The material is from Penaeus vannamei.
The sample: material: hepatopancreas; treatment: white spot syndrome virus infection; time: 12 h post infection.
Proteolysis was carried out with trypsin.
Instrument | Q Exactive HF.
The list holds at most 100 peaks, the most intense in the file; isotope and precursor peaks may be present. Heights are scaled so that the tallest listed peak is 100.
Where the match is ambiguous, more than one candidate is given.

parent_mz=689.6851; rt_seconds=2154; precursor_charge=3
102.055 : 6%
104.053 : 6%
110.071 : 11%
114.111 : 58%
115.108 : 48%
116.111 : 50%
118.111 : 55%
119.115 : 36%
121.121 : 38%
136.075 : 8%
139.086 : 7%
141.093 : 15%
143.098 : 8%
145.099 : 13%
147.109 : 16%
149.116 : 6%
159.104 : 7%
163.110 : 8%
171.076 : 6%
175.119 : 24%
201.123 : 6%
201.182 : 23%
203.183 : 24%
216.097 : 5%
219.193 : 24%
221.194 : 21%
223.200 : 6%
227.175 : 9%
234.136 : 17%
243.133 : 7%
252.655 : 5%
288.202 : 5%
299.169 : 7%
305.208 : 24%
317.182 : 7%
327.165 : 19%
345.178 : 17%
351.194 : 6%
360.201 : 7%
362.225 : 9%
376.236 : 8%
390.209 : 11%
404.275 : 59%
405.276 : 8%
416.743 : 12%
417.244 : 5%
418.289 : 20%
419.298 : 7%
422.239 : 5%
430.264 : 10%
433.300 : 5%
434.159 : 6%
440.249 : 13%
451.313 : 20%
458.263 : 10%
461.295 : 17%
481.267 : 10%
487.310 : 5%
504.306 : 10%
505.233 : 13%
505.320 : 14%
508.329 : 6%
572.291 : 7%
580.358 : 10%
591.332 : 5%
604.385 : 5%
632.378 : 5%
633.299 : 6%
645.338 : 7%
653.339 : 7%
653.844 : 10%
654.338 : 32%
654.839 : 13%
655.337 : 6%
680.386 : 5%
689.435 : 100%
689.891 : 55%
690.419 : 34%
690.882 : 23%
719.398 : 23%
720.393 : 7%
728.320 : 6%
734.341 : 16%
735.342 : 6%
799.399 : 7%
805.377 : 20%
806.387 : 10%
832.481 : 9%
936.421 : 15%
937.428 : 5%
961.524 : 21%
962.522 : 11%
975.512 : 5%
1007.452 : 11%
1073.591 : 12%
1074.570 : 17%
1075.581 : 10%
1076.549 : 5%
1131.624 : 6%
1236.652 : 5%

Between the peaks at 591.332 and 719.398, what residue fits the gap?
For a gap of 128.066, the match is glutamine (Q), with residue mass 128.059.

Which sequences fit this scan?
(+304.21)-AQSQLEVAMATQDSQR
Estimated probability: 0.99
Not ruled out: nothing close

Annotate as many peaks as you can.
- E immonium, 102.06
- M immonium, 104.05
- tag reporter, 114.11
- tag reporter, 115.11
- tag reporter, 116.11
- tag reporter, 118.11
- tag reporter, 119.12
- tag reporter, 121.12
- y1, 175.12
- y3, 390.21
- b2, 504.31
- y4, 505.23
- b3, 591.33
- y5, 633.30
- b4, 719.40
- y6, 734.34
- y6 isotope, 735.34
- y7, 805.38
- y7 isotope, 806.39
- b5, 832.48
- y8, 936.42
- y8 isotope, 937.43
- b6, 961.52
- b6 isotope, 962.52
- y9, 1007.45
- b8, 1131.62

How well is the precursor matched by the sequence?
Calculation gives m/z 689.6863, hence an error of -1.7 ppm.

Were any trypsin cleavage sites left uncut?
It has none.